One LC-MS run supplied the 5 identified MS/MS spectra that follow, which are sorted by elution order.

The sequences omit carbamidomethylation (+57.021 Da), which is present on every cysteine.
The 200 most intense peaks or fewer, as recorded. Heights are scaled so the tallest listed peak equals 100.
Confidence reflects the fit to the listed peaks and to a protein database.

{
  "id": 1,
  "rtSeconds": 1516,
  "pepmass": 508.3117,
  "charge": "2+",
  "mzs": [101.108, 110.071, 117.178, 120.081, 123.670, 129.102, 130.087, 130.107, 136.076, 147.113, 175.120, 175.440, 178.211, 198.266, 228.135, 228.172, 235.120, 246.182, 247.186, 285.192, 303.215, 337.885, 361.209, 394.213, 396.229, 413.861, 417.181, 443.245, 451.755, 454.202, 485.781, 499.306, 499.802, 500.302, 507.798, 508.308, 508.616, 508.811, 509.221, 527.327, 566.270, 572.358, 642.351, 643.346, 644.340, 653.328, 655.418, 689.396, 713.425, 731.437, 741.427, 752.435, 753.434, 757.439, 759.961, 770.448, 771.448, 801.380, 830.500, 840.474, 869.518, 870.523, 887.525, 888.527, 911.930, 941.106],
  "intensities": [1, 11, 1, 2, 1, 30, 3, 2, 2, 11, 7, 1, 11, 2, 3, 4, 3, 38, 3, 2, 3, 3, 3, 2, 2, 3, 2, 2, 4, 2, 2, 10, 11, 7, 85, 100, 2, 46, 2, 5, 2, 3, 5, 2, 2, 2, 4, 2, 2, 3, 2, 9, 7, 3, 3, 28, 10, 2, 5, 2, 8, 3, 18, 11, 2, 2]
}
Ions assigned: y1 +K 147.11; y2 +V 246.18; y3 +D 361.21; y6 +ELK 731.44; y7 +V 830.50; y8 +G 887.53; b3 +KGV 285.19; b5 +EL 527.33; b6 +K 655.42; b7 +D 770.45; b8 +V 869.52; y1-H2O 129.10; y1-NH3 130.09; y2-H2O 228.17; y6-H2O 713.43; b4-H2O 396.23; b7-H2O 752.44; a1 101.11; precursor-H2O²⁺ 499.31; precursor-NH3²⁺ 499.80; y1-H2O+i 130.11; y2+i 247.19; precursor-NH3²⁺+i 500.30; b7-H2O+i 753.43; b7+i 771.45; b8+i 870.52; y8+i 888.53
Possible sequences:
1. KGVELKDVK 99%
Monoisotopic mass: 1014.6073 Da
Mass error: +1.5 ppm
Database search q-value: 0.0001
Protein's organism: Macaca mulatta
Precursor neutral mass: 1014.609 Da
Residues whose order the peaks leave open: E4-L5

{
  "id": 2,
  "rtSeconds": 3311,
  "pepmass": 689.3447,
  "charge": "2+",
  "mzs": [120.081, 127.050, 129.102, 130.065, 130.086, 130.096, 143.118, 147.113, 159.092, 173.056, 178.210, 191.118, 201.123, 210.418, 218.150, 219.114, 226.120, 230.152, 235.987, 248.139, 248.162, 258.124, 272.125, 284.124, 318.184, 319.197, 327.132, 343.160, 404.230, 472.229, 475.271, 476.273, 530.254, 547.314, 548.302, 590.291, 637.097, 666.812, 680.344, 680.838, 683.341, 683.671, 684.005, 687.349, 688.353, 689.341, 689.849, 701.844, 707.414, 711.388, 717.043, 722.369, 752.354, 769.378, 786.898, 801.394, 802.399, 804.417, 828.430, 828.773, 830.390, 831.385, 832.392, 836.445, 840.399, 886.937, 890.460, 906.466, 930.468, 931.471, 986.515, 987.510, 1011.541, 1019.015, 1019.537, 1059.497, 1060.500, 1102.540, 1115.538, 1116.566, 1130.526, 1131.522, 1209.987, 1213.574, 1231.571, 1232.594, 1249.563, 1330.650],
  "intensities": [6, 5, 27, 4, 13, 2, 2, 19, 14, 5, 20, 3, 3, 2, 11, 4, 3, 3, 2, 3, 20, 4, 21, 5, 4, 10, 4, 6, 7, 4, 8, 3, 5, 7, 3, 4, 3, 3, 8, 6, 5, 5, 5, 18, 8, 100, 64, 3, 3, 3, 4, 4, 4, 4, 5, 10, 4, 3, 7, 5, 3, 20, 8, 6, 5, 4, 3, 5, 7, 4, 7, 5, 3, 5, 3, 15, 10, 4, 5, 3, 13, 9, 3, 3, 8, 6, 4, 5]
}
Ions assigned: y1 +K 147.11; y2 +T 248.16; y3 +A 319.20; y5 +VE 547.31; y8 +PFD 906.47; b3 +WER 472.23; b6 +PFD 831.39; b7 +V 930.47; b8 +E 1059.50; b8²⁺ 530.25; b9 +A 1130.53; b10 +T 1231.57; y1-H2O 129.10; y1-NH3 130.09; y2-H2O 230.15; b10-H2O 1213.57; a9 1102.54; precursor-H2O²⁺ 680.34; precursor-NH3²⁺ 680.84; immonium F 120.08; immonium W 159.09; b6+i 832.39; b7+i 931.47; b8+i 1060.50; b9+i 1131.52
Possible sequences:
1. WERPFDVEATK 99%
Monoisotopic mass: 1376.6725 Da
Mass error: +1.7 ppm
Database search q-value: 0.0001
Precursor neutral mass: 1376.675 Da
Residues whose order the peaks leave open: W1-R3, P4-D6
Another precursor seems to contribute: GDVAFVKHQTVLQNTEGKNPDAWAK (4+), giving b2 173.06; y2 218.15; b3 272.13; y3 404.23; y4 475.27; y6 687.35; y7 801.39; y9 986.52; y12 1330.65

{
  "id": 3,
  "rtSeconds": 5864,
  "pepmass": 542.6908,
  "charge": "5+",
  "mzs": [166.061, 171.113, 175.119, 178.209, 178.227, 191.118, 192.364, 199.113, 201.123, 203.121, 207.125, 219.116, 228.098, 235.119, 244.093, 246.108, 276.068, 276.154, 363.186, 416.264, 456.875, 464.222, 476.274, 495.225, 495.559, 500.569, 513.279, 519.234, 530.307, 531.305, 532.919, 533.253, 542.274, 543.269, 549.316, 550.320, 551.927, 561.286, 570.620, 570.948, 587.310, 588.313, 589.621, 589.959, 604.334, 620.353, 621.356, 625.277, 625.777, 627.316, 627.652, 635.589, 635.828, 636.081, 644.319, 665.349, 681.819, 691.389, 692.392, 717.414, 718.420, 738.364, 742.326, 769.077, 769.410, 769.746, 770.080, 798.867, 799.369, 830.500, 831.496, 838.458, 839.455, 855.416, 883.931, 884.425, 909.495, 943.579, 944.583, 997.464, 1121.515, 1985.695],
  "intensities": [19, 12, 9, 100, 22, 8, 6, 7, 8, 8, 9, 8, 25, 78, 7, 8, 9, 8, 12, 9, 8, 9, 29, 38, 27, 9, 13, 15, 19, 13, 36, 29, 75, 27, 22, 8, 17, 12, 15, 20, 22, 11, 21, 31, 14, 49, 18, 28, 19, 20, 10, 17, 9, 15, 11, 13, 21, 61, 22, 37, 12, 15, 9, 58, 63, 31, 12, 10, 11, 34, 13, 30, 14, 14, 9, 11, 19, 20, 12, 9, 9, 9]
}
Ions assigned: y2 +EK 276.15; y3 +S 363.19; y4 +L 476.27; y5 +Q 604.33; y6 +L 717.41; y7 +L 830.50; y8 +L 943.58; y20³⁺ 769.08; b2 +AV 171.11; b15³⁺ 551.93; b16²⁺ +L 883.93; b16³⁺ 589.62; b17³⁺ +L 627.32; y5-NH3 587.31; y5-NH3+i 588.31; b16³⁺+i 589.96; b17³⁺+i 627.65; y6+i 718.42; y20³⁺+i 769.41; y20³⁺+2i 769.75; y20³⁺+3i 770.08; y7+i 831.50; b16²⁺+i 884.43; y8+i 944.58
Possible sequences:
1. AVPHPDSRPDTIDHDLLLLQLSEK 90%
Monoisotopic mass: 2708.4133 Da
Mass error: +1.6 ppm
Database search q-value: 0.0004
Protein's organism: Macaca mulatta
Precursor neutral mass: 2708.418 Da
Residues whose order the peaks leave open: A1-V2, P3-H4, P5-D15, E23-K24

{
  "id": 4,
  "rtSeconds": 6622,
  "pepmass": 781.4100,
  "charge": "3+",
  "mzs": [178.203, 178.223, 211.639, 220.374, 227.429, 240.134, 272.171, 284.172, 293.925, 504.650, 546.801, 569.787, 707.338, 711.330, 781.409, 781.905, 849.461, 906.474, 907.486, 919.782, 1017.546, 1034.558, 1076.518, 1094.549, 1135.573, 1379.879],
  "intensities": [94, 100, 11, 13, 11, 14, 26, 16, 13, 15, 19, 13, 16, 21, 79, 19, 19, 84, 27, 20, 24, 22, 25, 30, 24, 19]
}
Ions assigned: y2 +HK 284.17; y7 849.46; y8 +G 906.47; y9 +Q 1034.56; y10 +T 1135.57; b10 1094.55; b10-H2O 1076.52; precursor³⁺ 781.41
Possible sequences:
1. ETLSHNLELGLTQGSFAFIHK 90%
Monoisotopic mass: 2341.2066 Da
Mass error: +0.7 ppm
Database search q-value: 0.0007
Precursor neutral mass: 2341.208 Da
Residues whose order the peaks leave open: E1-G10, S15-I19, H20-K21

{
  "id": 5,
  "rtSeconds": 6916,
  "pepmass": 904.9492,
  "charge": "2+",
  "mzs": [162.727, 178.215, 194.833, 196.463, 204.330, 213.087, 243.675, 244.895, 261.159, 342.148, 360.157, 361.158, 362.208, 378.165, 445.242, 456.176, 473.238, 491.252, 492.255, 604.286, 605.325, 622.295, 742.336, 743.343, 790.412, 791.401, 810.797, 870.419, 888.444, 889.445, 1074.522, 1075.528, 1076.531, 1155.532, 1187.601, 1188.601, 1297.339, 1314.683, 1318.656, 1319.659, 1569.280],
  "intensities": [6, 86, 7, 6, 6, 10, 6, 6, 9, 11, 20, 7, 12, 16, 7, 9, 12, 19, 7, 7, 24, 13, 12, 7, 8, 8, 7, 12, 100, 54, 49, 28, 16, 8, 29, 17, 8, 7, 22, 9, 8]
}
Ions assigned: y6 605.33; y8 +AD 791.40; y9 +P 888.44; y10 +W 1074.52; y11 +L 1187.60; y12 +M 1318.66; b3 +ETF 378.17; b4 +L 491.25; b5 +M 622.30; y9-H2O 870.42; b2-H2O 213.09; b3-H2O 360.16; b4-H2O 473.24; b5-H2O 604.29; internal-FL 261.16; internal-TFL 362.21; internal-PADGD 456.18; b3-H2O+i 361.16; b4+i 492.26; y9+i 889.45; y10+i 1075.53; y10+2i 1076.53; y11+i 1188.60; y12+i 1319.66
Possible sequences:
1. ETFLMLWPADGDASKK 90%
Monoisotopic mass: 1807.8815 Da
Mass error: +1.3 ppm
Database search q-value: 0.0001
Precursor neutral mass: 1807.884 Da
Residues whose order the peaks leave open: E1-F3, A9-D10, G11-K16

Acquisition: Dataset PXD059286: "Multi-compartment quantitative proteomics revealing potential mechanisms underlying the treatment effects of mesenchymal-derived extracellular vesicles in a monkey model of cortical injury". Origin (species): Macaca mulatta. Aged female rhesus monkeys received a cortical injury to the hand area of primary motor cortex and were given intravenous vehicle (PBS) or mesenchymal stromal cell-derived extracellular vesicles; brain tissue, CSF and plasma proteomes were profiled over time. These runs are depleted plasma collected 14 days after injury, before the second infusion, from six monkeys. Sample details: material: depleted plasma; health: cortical injury of primary motor cortex; time: 14 days after injury (before second infusion). Enzyme used for proteolysis: trypsin. Fragmentation was carried out by HCD, with Orbitrap Fusion Lumos as the instrument.